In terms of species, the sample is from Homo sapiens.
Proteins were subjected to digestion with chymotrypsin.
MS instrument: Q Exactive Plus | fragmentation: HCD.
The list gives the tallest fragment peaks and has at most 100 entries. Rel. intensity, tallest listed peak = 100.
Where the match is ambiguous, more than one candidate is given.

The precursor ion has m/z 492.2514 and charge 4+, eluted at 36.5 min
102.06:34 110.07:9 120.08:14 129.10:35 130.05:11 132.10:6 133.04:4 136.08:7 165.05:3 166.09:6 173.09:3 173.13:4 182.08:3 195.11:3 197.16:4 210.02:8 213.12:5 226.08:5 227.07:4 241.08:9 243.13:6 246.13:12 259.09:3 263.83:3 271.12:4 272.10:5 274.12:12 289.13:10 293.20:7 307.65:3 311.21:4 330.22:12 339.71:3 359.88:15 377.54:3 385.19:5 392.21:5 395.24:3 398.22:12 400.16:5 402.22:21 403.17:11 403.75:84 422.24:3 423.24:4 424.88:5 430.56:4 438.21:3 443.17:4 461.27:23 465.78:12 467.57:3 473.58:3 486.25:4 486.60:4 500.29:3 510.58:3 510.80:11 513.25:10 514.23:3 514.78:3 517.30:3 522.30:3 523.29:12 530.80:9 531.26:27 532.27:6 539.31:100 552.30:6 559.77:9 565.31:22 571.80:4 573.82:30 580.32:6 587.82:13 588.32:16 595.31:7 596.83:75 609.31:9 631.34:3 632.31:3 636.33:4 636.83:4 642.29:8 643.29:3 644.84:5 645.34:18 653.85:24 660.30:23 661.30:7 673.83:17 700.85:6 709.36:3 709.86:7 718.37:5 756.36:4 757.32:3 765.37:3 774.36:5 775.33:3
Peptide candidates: {"KC[Carbamidomethyl]LEENN[Deamidated]GVDKRVTRF": "99%"}
Elemental formula: C82H136N26O28S; Precursor error: +1.4 ppm; Share of listed intensity explained: 64%; Bond coverage: 13 of 15; Protein match: Excitatory amino acid transporter 1 (SLC1A3, P43003); Species: Homo sapiens; Neutral mass: 1964.976 Da; Order not fixed by the main ion series: K1-C2, T14-R15
Ion assignments:
y1 166.09
y3 423.24
y4 522.30
y5^2 339.71
y6^2 403.75
y7^2 461.27
y8^2 510.80
y9^2 539.31
y9^3 359.88
y10^2 596.83
y10^3 398.22
y11^2 653.85
y12^2 718.37
b2 289.13
b3 402.22
b4 531.26
b5 660.30
y6-NH3^2 395.24
y9-NH3^2 530.80
y10-H2O^2 587.82
y10-NH3^2 588.32
y11-H2O^2 644.84
y11-NH3^2 645.34
y12-H2O^2 709.36
y12-NH3^2 709.86
b2-H2O 271.12
b2-NH3 272.10
b3-NH3 385.19
b4-H2O 513.25
b4-NH3 514.23
b5-H2O 642.29
b6-NH3 757.32
a5 632.31
int EE-H2O 241.08
int LE 243.13
int C[Carbamidomethyl]L-CO 246.13
int EE 259.09
int C[Carbamidomethyl]L 274.12
int C[Carbamidomethyl]LE 403.17
immonium E 102.06
immonium F 120.08
immonium C(cam) 133.04